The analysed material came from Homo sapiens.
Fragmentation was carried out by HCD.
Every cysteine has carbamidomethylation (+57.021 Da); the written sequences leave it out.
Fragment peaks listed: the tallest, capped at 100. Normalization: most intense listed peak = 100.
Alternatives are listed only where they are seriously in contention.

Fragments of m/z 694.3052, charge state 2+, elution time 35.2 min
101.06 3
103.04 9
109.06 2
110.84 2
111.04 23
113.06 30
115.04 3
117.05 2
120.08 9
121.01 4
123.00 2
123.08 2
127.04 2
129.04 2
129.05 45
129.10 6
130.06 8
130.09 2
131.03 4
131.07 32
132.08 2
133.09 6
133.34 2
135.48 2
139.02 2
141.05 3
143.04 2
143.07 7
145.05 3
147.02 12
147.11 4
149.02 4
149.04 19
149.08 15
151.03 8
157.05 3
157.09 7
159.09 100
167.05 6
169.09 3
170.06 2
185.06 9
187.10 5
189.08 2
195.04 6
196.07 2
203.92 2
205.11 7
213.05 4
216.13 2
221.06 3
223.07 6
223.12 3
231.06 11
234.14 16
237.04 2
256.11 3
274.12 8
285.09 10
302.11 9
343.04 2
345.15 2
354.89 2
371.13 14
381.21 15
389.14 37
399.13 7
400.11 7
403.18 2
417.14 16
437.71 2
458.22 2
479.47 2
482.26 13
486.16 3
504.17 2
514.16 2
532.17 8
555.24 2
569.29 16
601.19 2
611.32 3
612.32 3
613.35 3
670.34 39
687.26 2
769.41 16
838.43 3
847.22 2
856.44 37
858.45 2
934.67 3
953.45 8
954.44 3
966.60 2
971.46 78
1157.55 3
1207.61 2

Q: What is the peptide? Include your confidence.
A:
- DN[Deamidated]WDSVTSTFSK - secure, 99%

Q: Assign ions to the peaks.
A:
y1 +K: 147.11
y2 +S: 234.14
y3 +F: 381.21
y4 +T: 482.26
y5 +S: 569.29
y6 +T: 670.34
y7 +V: 769.41
y8 +S: 856.44
y9 +D: 971.46
y10 +W: 1157.55
b2 +DN[Deamidated]: 231.06
b3 +W: 417.14
b4 +D: 532.17
y1-H2O: 129.10
y1-NH3: 130.09
y2-H2O: 216.13
y8-H2O: 838.43
y9-H2O: 953.45
y9-NH3: 954.44
b2-H2O: 213.05
b3-H2O: 399.13
b3-NH3: 400.11
b4-H2O: 514.16
b5-H2O: 601.19
a3: 389.14
a4: 504.17
internal N[Deamidated]W-CO: 274.12
internal N[Deamidated]W: 302.11
internal DSVT: 403.18
immonium F: 120.08
immonium W: 159.09